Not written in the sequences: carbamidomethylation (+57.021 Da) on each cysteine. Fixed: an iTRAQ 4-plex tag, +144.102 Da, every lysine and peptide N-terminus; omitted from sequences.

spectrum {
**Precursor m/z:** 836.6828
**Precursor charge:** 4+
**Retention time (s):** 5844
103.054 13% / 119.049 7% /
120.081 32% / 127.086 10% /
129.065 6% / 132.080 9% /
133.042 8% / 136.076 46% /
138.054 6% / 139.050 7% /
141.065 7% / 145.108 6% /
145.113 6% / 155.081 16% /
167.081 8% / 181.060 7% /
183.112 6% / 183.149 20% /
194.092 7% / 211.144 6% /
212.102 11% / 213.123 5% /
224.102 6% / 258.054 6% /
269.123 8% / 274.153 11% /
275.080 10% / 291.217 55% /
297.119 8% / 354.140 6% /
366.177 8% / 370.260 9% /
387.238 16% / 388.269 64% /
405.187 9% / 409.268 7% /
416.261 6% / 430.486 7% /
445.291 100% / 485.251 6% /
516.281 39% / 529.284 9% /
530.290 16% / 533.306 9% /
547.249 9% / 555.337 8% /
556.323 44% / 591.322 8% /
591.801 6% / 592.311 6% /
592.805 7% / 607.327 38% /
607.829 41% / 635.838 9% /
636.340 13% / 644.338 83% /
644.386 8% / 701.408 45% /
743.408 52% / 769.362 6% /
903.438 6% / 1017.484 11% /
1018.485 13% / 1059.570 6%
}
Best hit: ELEQVCNPIISGLYQGAGGPGPGGFGAQGPK
Estimated confidence: confident
Also possible: none in contention
Modifications: only the fixed ones | Molecular formula: C142[13C]6H231N39[15N]2O45S | Matched intensity: 80% | Backbone bonds with an ion: 15 of 30 | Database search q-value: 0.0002 | Protein: Heat shock 70 kDa protein 1A (HSPA1A, P0DMV8) | Taxon: Homo sapiens | Observed mass: 3342.702 Da | Residues whose order the peaks leave open: P8-G18, P20-G21, P22-F25, A27-Q28
Interpreted peaks:
445.291 → y3
644.338 → b4
388.269 → y2
291.217 → y1
743.408 → b5
136.076 → Imm-Y
701.408 → y6
556.323 → y4-NH3
607.829 → y12 2+ isotope
516.281 → b3
607.327 → y12 2+
120.081 → Imm-F
183.149 → internal PI-CO
530.290 → y10 2+
387.238 → b2
155.081 → internal GP
636.340 → y13 2+ isotope
1018.485 → b7 isotope
1017.484 → b7
212.102 → internal NP
274.153 → b1
275.080 → internal CN
127.086 → internal GP-CO
635.838 → y13 2+
370.260 → y2-H2O
644.386 → y5
555.337 → y4-H2O
133.042 → Imm-C(cam)
366.177 → internal PGPGG
269.123 → internal GGPG
1059.570 → y10
903.438 → b6
211.144 → internal PI
129.065 → internal GA

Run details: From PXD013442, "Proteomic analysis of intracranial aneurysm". The specimen is from Homo sapiens. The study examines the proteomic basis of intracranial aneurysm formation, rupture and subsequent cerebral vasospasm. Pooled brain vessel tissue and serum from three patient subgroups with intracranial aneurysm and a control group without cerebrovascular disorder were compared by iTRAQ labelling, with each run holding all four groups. Digestion enzyme: trypsin. The measurements used LTQ Orbitrap as the mass spectrometer and HCD for fragmentation.